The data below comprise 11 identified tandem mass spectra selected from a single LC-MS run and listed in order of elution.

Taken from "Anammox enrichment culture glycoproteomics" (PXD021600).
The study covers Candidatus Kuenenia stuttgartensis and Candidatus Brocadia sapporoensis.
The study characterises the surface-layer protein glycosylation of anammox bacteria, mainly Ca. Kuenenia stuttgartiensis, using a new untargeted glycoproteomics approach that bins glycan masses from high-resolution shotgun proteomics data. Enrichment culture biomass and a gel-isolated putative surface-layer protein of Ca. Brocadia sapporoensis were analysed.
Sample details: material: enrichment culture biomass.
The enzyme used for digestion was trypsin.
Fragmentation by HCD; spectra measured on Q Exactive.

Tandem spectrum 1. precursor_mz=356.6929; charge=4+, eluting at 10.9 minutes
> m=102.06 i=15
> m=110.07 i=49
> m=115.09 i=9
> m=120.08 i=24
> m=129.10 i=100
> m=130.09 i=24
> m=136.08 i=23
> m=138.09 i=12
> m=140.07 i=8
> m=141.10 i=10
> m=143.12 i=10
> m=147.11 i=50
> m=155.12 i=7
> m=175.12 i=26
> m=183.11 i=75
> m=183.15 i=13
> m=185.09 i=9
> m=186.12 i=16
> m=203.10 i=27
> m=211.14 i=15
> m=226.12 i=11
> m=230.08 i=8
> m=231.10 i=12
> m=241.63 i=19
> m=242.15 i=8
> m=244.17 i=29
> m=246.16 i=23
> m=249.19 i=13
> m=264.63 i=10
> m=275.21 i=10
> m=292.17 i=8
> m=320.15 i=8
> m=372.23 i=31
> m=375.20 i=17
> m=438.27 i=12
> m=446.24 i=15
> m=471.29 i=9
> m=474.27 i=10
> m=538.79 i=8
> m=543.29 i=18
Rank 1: EVTEEGKNVYKK 0.90
Calculated monoisotopic mass: 1422.7355 Da
Error: +4.9 ppm
Intensity explained: 31%
Bond coverage: 3 of 11
Taxon: Kuenenia stuttgartiensis
Precursor neutral mass: 1422.742 Da
Peak labels:
> m=102.06 i=15 a1
> m=110.07 i=49 n/a
> m=115.09 i=9 n/a
> m=120.08 i=24 n/a
> m=129.10 i=100 y1-18
> m=130.09 i=24 y1-17
> m=136.08 i=23 immonium Y
> m=138.09 i=12 n/a
> m=140.07 i=8 n/a
> m=141.10 i=10 n/a
> m=143.12 i=10 n/a
> m=147.11 i=50 y1
> m=155.12 i=7 n/a
> m=175.12 i=26 n/a
> m=183.11 i=75 n/a
> m=183.15 i=13 n/a
> m=185.09 i=9 n/a
> m=186.12 i=16 n/a
> m=203.10 i=27 n/a
> m=211.14 i=15 n/a
> m=226.12 i=11 n/a
> m=230.08 i=8 n/a
> m=231.10 i=12 n/a
> m=241.63 i=19 n/a
> m=242.15 i=8 n/a
> m=244.17 i=29 n/a
> m=246.16 i=23 n/a
> m=249.19 i=13 n/a
> m=264.63 i=10 n/a
> m=275.21 i=10 y2
> m=292.17 i=8 n/a
> m=320.15 i=8 n/a
> m=372.23 i=31 n/a
> m=375.20 i=17 n/a
> m=438.27 i=12 y3
> m=446.24 i=15 n/a
> m=471.29 i=9 n/a
> m=474.27 i=10 y8-18(2+)
> m=538.79 i=8 y9-18(2+)
> m=543.29 i=18 n/a

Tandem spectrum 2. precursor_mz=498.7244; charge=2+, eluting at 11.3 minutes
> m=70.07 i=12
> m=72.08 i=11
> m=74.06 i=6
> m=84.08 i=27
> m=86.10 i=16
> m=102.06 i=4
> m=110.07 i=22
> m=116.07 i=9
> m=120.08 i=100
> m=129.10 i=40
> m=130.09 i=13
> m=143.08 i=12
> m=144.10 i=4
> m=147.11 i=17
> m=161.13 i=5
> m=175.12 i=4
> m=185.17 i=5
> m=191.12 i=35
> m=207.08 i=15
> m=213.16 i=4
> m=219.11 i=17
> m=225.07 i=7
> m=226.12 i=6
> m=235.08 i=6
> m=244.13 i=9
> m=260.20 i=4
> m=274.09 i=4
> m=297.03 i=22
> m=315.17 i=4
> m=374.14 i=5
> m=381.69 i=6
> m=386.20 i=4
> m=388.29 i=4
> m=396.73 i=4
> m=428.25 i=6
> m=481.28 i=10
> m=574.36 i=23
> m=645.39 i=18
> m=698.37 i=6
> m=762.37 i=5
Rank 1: M(+15.99)SPEM(+15.99)IEK 0.90
Calculated monoisotopic mass: 995.4304 Da
Error: +3.9 ppm
Intensity explained: 31%
Bond coverage: 2 of 7
Precursor neutral mass: 995.434 Da
Peak labels:
> m=70.07 i=12 immonium P
> m=72.08 i=11 n/a
> m=74.06 i=6 n/a
> m=84.08 i=27 immonium K-17
> m=86.10 i=16 immonium L/I
> m=102.06 i=4 immonium E
> m=110.07 i=22 n/a
> m=116.07 i=9 n/a
> m=120.08 i=100 n/a
> m=129.10 i=40 y1-18
> m=130.09 i=13 y1-17
> m=143.08 i=12 n/a
> m=144.10 i=4 n/a
> m=147.11 i=17 y1
> m=161.13 i=5 n/a
> m=175.12 i=4 n/a
> m=185.17 i=5 n/a
> m=191.12 i=35 n/a
> m=207.08 i=15 a2
> m=213.16 i=4 n/a
> m=219.11 i=17 n/a
> m=225.07 i=7 n/a
> m=226.12 i=6 n/a
> m=235.08 i=6 b2
> m=244.13 i=9 n/a
> m=260.20 i=4 n/a
> m=274.09 i=4 n/a
> m=297.03 i=22 n/a
> m=315.17 i=4 n/a
> m=374.14 i=5 n/a
> m=381.69 i=6 y6(2+)
> m=386.20 i=4 n/a
> m=388.29 i=4 n/a
> m=396.73 i=4 n/a
> m=428.25 i=6 n/a
> m=481.28 i=10 n/a
> m=574.36 i=23 n/a
> m=645.39 i=18 n/a
> m=698.37 i=6 y6-64
> m=762.37 i=5 y6

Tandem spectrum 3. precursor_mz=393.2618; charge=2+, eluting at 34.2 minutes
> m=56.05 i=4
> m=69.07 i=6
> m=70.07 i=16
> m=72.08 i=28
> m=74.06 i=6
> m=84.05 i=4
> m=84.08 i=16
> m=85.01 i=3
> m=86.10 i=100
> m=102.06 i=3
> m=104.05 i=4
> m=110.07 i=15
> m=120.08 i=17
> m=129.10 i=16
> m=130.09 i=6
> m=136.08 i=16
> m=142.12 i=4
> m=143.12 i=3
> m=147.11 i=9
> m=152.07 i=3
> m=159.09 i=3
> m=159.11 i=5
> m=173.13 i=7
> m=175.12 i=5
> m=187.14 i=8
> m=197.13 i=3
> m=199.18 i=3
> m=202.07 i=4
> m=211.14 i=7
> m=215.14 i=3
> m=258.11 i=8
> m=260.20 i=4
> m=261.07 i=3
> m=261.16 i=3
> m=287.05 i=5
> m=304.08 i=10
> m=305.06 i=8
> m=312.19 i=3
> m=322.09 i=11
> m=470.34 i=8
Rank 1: ITTPLIK 0.95
Calculated monoisotopic mass: 784.5058 Da
Error: +4.1 ppm
Intensity explained: 50%
Bond coverage: 4 of 6
Taxon: Kuenenia stuttgartiensis
Precursor neutral mass: 784.509 Da
Peak labels:
> m=56.05 i=4 n/a
> m=69.07 i=6 n/a
> m=70.07 i=16 immonium P
> m=72.08 i=28 n/a
> m=74.06 i=6 immonium T
> m=84.05 i=4 n/a
> m=84.08 i=16 immonium K-17
> m=85.01 i=3 n/a
> m=86.10 i=100 immonium L/I
> m=102.06 i=3 n/a
> m=104.05 i=4 n/a
> m=110.07 i=15 n/a
> m=120.08 i=17 n/a
> m=129.10 i=16 y1-18
> m=130.09 i=6 y1-17
> m=136.08 i=16 n/a
> m=142.12 i=4 n/a
> m=143.12 i=3 n/a
> m=147.11 i=9 y1
> m=152.07 i=3 n/a
> m=159.09 i=3 n/a
> m=159.11 i=5 n/a
> m=173.13 i=7 n/a
> m=175.12 i=5 n/a
> m=187.14 i=8 a2
> m=197.13 i=3 b2-18
> m=199.18 i=3 n/a
> m=202.07 i=4 n/a
> m=211.14 i=7 n/a
> m=215.14 i=3 b2
> m=258.11 i=8 n/a
> m=260.20 i=4 y2
> m=261.07 i=3 n/a
> m=261.16 i=3 n/a
> m=287.05 i=5 n/a
> m=304.08 i=10 n/a
> m=305.06 i=8 n/a
> m=312.19 i=3 internal-TPL
> m=322.09 i=11 n/a
> m=470.34 i=8 y4

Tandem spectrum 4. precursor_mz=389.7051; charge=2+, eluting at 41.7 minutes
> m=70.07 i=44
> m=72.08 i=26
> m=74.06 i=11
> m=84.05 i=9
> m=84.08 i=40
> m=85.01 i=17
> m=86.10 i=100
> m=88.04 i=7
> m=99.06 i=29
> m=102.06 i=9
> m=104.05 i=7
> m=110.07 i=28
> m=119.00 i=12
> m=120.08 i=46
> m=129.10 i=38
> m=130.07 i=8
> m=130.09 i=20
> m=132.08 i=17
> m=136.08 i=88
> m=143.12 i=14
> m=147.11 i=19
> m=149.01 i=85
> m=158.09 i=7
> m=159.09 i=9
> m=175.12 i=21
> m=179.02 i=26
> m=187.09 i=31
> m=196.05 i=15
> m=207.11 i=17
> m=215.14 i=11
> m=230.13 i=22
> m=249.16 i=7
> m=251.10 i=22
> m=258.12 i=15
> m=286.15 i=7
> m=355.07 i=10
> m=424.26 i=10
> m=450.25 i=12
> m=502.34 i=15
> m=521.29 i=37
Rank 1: AWAFAGR 0.90
Calculated monoisotopic mass: 777.3922 Da
Error: +4.4 ppm
Intensity explained: 18%
Bond coverage: 3 of 6
Precursor neutral mass: 777.396 Da
Peak labels:
> m=70.07 i=44 n/a
> m=72.08 i=26 n/a
> m=74.06 i=11 n/a
> m=84.05 i=9 n/a
> m=84.08 i=40 n/a
> m=85.01 i=17 n/a
> m=86.10 i=100 n/a
> m=88.04 i=7 n/a
> m=99.06 i=29 n/a
> m=102.06 i=9 n/a
> m=104.05 i=7 n/a
> m=110.07 i=28 n/a
> m=119.00 i=12 n/a
> m=120.08 i=46 immonium F
> m=129.10 i=38 n/a
> m=130.07 i=8 n/a
> m=130.09 i=20 n/a
> m=132.08 i=17 n/a
> m=136.08 i=88 n/a
> m=143.12 i=14 n/a
> m=147.11 i=19 n/a
> m=149.01 i=85 n/a
> m=158.09 i=7 y1-17
> m=159.09 i=9 immonium W
> m=175.12 i=21 y1
> m=179.02 i=26 n/a
> m=187.09 i=31 n/a
> m=196.05 i=15 n/a
> m=207.11 i=17 n/a
> m=215.14 i=11 n/a
> m=230.13 i=22 a2
> m=249.16 i=7 n/a
> m=251.10 i=22 n/a
> m=258.12 i=15 b2
> m=286.15 i=7 y3-17
> m=355.07 i=10 n/a
> m=424.26 i=10 n/a
> m=450.25 i=12 y4
> m=502.34 i=15 n/a
> m=521.29 i=37 y5

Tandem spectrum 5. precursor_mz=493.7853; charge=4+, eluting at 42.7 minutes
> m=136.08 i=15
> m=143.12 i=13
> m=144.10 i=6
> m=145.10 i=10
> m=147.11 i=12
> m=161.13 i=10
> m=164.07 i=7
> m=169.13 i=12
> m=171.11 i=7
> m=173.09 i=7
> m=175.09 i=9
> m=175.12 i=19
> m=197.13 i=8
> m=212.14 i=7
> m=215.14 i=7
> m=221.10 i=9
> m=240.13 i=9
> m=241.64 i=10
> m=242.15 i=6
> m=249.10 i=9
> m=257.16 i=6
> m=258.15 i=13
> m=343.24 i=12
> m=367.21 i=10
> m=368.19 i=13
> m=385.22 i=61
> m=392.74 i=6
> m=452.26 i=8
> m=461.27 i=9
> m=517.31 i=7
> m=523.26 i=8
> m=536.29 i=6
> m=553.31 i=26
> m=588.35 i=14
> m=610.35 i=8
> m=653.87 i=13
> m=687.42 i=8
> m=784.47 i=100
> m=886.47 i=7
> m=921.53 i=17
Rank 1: KQQPALSGLQHPVATLQR 0.99
Calculated monoisotopic mass: 1971.1014 Da
Error: +5.4 ppm
Intensity explained: 80%
Bond coverage: 12 of 17
Taxon: Kuenenia stuttgartiensis
Precursor neutral mass: 1971.112 Da
Peak labels:
> m=136.08 i=15 n/a
> m=143.12 i=13 internal-GL-28
> m=144.10 i=6 n/a
> m=145.10 i=10 internal-AT-28
> m=147.11 i=12 n/a
> m=161.13 i=10 n/a
> m=164.07 i=7 n/a
> m=169.13 i=12 internal-PV-28
> m=171.11 i=7 internal-GL
> m=173.09 i=7 internal-AT
> m=175.09 i=9 n/a
> m=175.12 i=19 y1
> m=197.13 i=8 internal-PV
> m=212.14 i=7 n/a
> m=215.14 i=7 internal-TL
> m=221.10 i=9 n/a
> m=240.13 i=9 b2-17
> m=241.64 i=10 b4(2+)
> m=242.15 i=6 internal-LQ
> m=249.10 i=9 n/a
> m=257.16 i=6 b2
> m=258.15 i=13 internal-LSG
> m=343.24 i=12 n/a
> m=367.21 i=10 b3-18
> m=368.19 i=13 b3-17
> m=385.22 i=61 b3
> m=392.74 i=6 y7(2+)
> m=452.26 i=8 y8-18(2+)
> m=461.27 i=9 y8(2+)
> m=517.31 i=7 y4
> m=523.26 i=8 n/a
> m=536.29 i=6 b5-17
> m=553.31 i=26 b5
> m=588.35 i=14 y5
> m=610.35 i=8 y11(2+)
> m=653.87 i=13 y12(2+)
> m=687.42 i=8 y6
> m=784.47 i=100 y7
> m=886.47 i=7 n/a
> m=921.53 i=17 y8

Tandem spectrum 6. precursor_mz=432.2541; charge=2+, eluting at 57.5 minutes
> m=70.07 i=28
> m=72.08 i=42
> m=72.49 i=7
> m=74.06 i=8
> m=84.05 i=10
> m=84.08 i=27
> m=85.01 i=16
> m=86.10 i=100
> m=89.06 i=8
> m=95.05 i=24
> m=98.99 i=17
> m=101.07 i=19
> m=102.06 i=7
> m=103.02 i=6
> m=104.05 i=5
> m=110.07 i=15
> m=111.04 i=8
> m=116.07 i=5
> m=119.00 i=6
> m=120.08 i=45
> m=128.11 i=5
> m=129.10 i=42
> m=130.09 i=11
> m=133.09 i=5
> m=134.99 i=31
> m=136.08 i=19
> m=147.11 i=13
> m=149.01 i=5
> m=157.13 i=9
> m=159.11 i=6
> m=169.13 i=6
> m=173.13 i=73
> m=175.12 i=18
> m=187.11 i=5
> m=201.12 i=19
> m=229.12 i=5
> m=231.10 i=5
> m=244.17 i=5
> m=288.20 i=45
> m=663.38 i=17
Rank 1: TVFLDIR 0.90
Calculated monoisotopic mass: 862.4913 Da
Error: +2.8 ppm
Intensity explained: 50%
Bond coverage: 3 of 6
Taxon: Kuenenia stuttgartiensis
Precursor neutral mass: 862.494 Da
Peak labels:
> m=70.07 i=28 n/a
> m=72.08 i=42 immonium V
> m=72.49 i=7 n/a
> m=74.06 i=8 a1
> m=84.05 i=10 n/a
> m=84.08 i=27 n/a
> m=85.01 i=16 n/a
> m=86.10 i=100 immonium L/I
> m=89.06 i=8 n/a
> m=95.05 i=24 n/a
> m=98.99 i=17 n/a
> m=101.07 i=19 n/a
> m=102.06 i=7 n/a
> m=103.02 i=6 n/a
> m=104.05 i=5 n/a
> m=110.07 i=15 n/a
> m=111.04 i=8 n/a
> m=116.07 i=5 n/a
> m=119.00 i=6 n/a
> m=120.08 i=45 immonium F
> m=128.11 i=5 n/a
> m=129.10 i=42 n/a
> m=130.09 i=11 n/a
> m=133.09 i=5 n/a
> m=134.99 i=31 n/a
> m=136.08 i=19 n/a
> m=147.11 i=13 n/a
> m=149.01 i=5 n/a
> m=157.13 i=9 n/a
> m=159.11 i=6 n/a
> m=169.13 i=6 n/a
> m=173.13 i=73 a2
> m=175.12 i=18 y1
> m=187.11 i=5 n/a
> m=201.12 i=19 b2
> m=229.12 i=5 internal-LD
> m=231.10 i=5 n/a
> m=244.17 i=5 n/a
> m=288.20 i=45 y2
> m=663.38 i=17 y5

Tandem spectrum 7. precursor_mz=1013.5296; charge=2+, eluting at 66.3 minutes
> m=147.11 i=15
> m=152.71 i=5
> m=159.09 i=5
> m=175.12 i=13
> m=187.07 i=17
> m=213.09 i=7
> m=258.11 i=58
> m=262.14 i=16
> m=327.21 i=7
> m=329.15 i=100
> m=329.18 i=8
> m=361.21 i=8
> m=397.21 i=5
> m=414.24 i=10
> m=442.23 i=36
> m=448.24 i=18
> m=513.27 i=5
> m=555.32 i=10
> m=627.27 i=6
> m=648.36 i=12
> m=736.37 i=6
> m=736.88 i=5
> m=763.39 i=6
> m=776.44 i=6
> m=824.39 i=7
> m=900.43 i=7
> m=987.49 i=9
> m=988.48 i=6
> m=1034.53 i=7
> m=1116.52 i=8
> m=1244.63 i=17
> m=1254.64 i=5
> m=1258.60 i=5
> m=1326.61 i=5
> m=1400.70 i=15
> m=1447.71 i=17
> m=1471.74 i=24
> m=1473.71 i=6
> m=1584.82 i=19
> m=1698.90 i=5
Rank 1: DAAAILAGVKESHDSISVDK 0.99
Calculated monoisotopic mass: 2025.0378 Da
Error: +3.4 ppm
Intensity explained: 78%
Bond coverage: 15 of 19
Taxon: Kuenenia stuttgartiensis
Precursor neutral mass: 2025.045 Da
Peak labels:
> m=147.11 i=15 y1
> m=152.71 i=5 n/a
> m=159.09 i=5 n/a
> m=175.12 i=13 n/a
> m=187.07 i=17 b2
> m=213.09 i=7 n/a
> m=258.11 i=58 b3
> m=262.14 i=16 y2
> m=327.21 i=7 internal-AAAI
> m=329.15 i=100 b4
> m=329.18 i=8 n/a
> m=361.21 i=8 y3
> m=397.21 i=5 n/a
> m=414.24 i=10 a5
> m=442.23 i=36 b5
> m=448.24 i=18 y4
> m=513.27 i=5 n/a
> m=555.32 i=10 b6
> m=627.27 i=6 n/a
> m=648.36 i=12 y6
> m=736.37 i=6 y14(2+)
> m=736.88 i=5 n/a
> m=763.39 i=6 y7
> m=776.44 i=6 n/a
> m=824.39 i=7 n/a
> m=900.43 i=7 n/a
> m=987.49 i=9 y9
> m=988.48 i=6 n/a
> m=1034.53 i=7 n/a
> m=1116.52 i=8 y10
> m=1244.63 i=17 y11
> m=1254.64 i=5 n/a
> m=1258.60 i=5 n/a
> m=1326.61 i=5 n/a
> m=1400.70 i=15 y13
> m=1447.71 i=17 b15-18
> m=1471.74 i=24 y14
> m=1473.71 i=6 n/a
> m=1584.82 i=19 y15
> m=1698.90 i=5 n/a

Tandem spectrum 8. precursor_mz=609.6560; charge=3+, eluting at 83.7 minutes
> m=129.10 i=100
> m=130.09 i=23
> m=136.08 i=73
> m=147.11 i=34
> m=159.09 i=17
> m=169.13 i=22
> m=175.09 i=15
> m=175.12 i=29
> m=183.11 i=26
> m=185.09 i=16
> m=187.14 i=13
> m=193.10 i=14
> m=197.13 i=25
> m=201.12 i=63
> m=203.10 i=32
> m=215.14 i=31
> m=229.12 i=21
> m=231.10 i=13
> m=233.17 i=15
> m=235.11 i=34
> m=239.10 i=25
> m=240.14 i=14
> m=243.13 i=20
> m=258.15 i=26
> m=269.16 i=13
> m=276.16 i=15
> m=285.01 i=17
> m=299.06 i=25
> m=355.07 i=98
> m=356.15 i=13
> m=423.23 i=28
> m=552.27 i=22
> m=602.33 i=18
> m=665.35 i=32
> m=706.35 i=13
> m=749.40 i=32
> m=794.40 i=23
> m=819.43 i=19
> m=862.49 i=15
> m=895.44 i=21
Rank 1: IKELGYDLTEIEFEK 0.99
Calculated monoisotopic mass: 1825.9349 Da
Error: +6.1 ppm
Intensity explained: 38%
Bond coverage: 8 of 14
Taxon: Kuenenia stuttgartiensis
Precursor neutral mass: 1825.946 Da
Peak labels:
> m=129.10 i=100 y1-18
> m=130.09 i=23 y1-17
> m=136.08 i=73 immonium Y
> m=147.11 i=34 y1
> m=159.09 i=17 n/a
> m=169.13 i=22 n/a
> m=175.09 i=15 n/a
> m=175.12 i=29 n/a
> m=183.11 i=26 n/a
> m=185.09 i=16 n/a
> m=187.14 i=13 n/a
> m=193.10 i=14 n/a
> m=197.13 i=25 n/a
> m=201.12 i=63 n/a
> m=203.10 i=32 n/a
> m=215.14 i=31 n/a
> m=229.12 i=21 n/a
> m=231.10 i=13 n/a
> m=233.17 i=15 n/a
> m=235.11 i=34 n/a
> m=239.10 i=25 n/a
> m=240.14 i=14 n/a
> m=243.13 i=20 n/a
> m=258.15 i=26 y2-18
> m=269.16 i=13 n/a
> m=276.16 i=15 y2
> m=285.01 i=17 n/a
> m=299.06 i=25 n/a
> m=355.07 i=98 n/a
> m=356.15 i=13 n/a
> m=423.23 i=28 y3
> m=552.27 i=22 y4
> m=602.33 i=18 n/a
> m=665.35 i=32 y5
> m=706.35 i=13 n/a
> m=749.40 i=32 n/a
> m=794.40 i=23 y6
> m=819.43 i=19 b7
> m=862.49 i=15 n/a
> m=895.44 i=21 y7

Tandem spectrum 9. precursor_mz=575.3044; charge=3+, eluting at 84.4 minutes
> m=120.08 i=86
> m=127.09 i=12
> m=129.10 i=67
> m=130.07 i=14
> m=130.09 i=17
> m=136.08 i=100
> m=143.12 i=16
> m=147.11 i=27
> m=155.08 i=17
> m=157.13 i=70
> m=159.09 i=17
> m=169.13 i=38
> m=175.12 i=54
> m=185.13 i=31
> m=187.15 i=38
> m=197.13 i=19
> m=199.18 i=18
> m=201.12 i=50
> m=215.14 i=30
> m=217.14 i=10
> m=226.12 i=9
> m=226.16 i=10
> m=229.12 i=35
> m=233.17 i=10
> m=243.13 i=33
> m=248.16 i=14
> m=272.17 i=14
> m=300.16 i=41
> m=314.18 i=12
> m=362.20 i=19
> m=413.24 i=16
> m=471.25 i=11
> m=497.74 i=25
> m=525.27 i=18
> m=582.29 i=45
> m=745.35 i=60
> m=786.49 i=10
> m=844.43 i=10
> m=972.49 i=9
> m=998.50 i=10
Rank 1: ALDILEAGPVYGYNTK 0.99
Calculated monoisotopic mass: 1722.8829 Da
Error: +4.9 ppm
Intensity explained: 71%
Bond coverage: 12 of 15
Taxon: Kuenenia stuttgartiensis
Precursor neutral mass: 1722.891 Da
Peak labels:
> m=120.08 i=86 n/a
> m=127.09 i=12 internal-GP-28
> m=129.10 i=67 y1-18
> m=130.07 i=14 n/a
> m=130.09 i=17 y1-17
> m=136.08 i=100 immonium Y
> m=143.12 i=16 n/a
> m=147.11 i=27 y1
> m=155.08 i=17 internal-GP
> m=157.13 i=70 a2
> m=159.09 i=17 n/a
> m=169.13 i=38 internal-PV-28
> m=175.12 i=54 n/a
> m=185.13 i=31 b2
> m=187.15 i=38 n/a
> m=197.13 i=19 internal-PV
> m=199.18 i=18 n/a
> m=201.12 i=50 internal-LD-28
> m=215.14 i=30 internal-LE-28
> m=217.14 i=10 n/a
> m=226.12 i=9 internal-AGP
> m=226.16 i=10 n/a
> m=229.12 i=35 internal-LD
> m=233.17 i=10 n/a
> m=243.13 i=33 internal-LE
> m=248.16 i=14 y2
> m=272.17 i=14 n/a
> m=300.16 i=41 b3
> m=314.18 i=12 internal-LEA
> m=362.20 i=19 y3
> m=413.24 i=16 b4
> m=471.25 i=11 y8(2+)
> m=497.74 i=25 n/a
> m=525.27 i=18 y4
> m=582.29 i=45 y5
> m=745.35 i=60 y6
> m=786.49 i=10 n/a
> m=844.43 i=10 y7
> m=972.49 i=9 n/a
> m=998.50 i=10 y9

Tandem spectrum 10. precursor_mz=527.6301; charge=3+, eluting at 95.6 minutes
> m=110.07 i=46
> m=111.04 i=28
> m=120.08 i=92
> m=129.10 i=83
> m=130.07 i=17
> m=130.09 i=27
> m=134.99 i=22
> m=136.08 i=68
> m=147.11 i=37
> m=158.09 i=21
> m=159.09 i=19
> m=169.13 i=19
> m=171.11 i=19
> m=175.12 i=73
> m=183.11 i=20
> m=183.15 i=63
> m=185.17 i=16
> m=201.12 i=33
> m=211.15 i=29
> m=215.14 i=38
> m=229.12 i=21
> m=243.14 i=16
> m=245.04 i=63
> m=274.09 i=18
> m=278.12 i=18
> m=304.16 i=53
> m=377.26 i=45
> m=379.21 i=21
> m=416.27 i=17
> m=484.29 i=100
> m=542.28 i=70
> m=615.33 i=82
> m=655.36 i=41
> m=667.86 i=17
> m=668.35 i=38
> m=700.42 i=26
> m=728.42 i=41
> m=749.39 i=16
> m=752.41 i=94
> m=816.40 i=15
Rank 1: RLVDMLTPLYFGR 0.99
Calculated monoisotopic mass: 1579.8545 Da
Error: +8.8 ppm
Intensity explained: 54%
Bond coverage: 8 of 12
Taxon: Kuenenia stuttgartiensis
Precursor neutral mass: 1579.868 Da
Peak labels:
> m=110.07 i=46 n/a
> m=111.04 i=28 n/a
> m=120.08 i=92 immonium F
> m=129.10 i=83 n/a
> m=130.07 i=17 n/a
> m=130.09 i=27 n/a
> m=134.99 i=22 n/a
> m=136.08 i=68 immonium Y
> m=147.11 i=37 n/a
> m=158.09 i=21 y1-17
> m=159.09 i=19 n/a
> m=169.13 i=19 n/a
> m=171.11 i=19 n/a
> m=175.12 i=73 y1
> m=183.11 i=20 n/a
> m=183.15 i=63 internal-PL-28
> m=185.17 i=16 n/a
> m=201.12 i=33 n/a
> m=211.15 i=29 internal-PL
> m=215.14 i=38 internal-LT
> m=229.12 i=21 n/a
> m=243.14 i=16 n/a
> m=245.04 i=63 n/a
> m=274.09 i=18 n/a
> m=278.12 i=18 n/a
> m=304.16 i=53 n/a
> m=377.26 i=45 n/a
> m=379.21 i=21 y3
> m=416.27 i=17 n/a
> m=484.29 i=100 b4
> m=542.28 i=70 y4
> m=615.33 i=82 b5
> m=655.36 i=41 y5
> m=667.86 i=17 n/a
> m=668.35 i=38 n/a
> m=700.42 i=26 a6
> m=728.42 i=41 b6
> m=749.39 i=16 n/a
> m=752.41 i=94 y6
> m=816.40 i=15 n/a

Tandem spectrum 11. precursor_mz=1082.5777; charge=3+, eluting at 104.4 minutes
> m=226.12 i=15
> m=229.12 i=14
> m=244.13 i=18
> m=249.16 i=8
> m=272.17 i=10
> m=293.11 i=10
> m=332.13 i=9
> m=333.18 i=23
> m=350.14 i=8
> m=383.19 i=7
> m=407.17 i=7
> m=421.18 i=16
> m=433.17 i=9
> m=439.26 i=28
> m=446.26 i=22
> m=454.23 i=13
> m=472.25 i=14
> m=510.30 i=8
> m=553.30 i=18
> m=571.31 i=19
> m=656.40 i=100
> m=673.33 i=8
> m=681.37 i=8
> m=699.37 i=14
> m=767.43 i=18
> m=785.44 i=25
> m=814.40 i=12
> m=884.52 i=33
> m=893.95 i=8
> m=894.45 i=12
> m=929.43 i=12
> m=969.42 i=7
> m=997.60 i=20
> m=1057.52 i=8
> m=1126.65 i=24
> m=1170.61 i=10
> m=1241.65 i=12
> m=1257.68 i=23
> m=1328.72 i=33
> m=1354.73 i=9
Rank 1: EVDKVQDDKIALYEGTIAMEIVEPIIDAK 0.99
Calculated monoisotopic mass: 3244.6789 Da
Error: +10.0 ppm
Intensity explained: 87%
Bond coverage: 19 of 28
Precursor neutral mass: 3244.711 Da
Peak labels:
> m=226.12 i=15 n/a
> m=229.12 i=14 b2
> m=244.13 i=18 internal-DK
> m=249.16 i=8 n/a
> m=272.17 i=10 n/a
> m=293.11 i=10 internal-YE
> m=332.13 i=9 internal-AME
> m=333.18 i=23 y3
> m=350.14 i=8 internal-YEG
> m=383.19 i=7 n/a
> m=407.17 i=7 n/a
> m=421.18 i=16 n/a
> m=433.17 i=9 n/a
> m=439.26 i=28 internal-IVEP
> m=446.26 i=22 y4
> m=454.23 i=13 b4-18
> m=472.25 i=14 b4
> m=510.30 i=8 internal-PIIDA
> m=553.30 i=18 b5-18
> m=571.31 i=19 b5
> m=656.40 i=100 y6
> m=673.33 i=8 n/a
> m=681.37 i=8 b6-18
> m=699.37 i=14 b6
> m=767.43 i=18 y7-18
> m=785.44 i=25 y7
> m=814.40 i=12 b7
> m=884.52 i=33 y8
> m=893.95 i=8 b16-18(2+)
> m=894.45 i=12 b16-17(2+)
> m=929.43 i=12 b8
> m=969.42 i=7 n/a
> m=997.60 i=20 y9
> m=1057.52 i=8 b9
> m=1126.65 i=24 y10
> m=1170.61 i=10 b10
> m=1241.65 i=12 b11
> m=1257.68 i=23 y11
> m=1328.72 i=33 y12
> m=1354.73 i=9 b12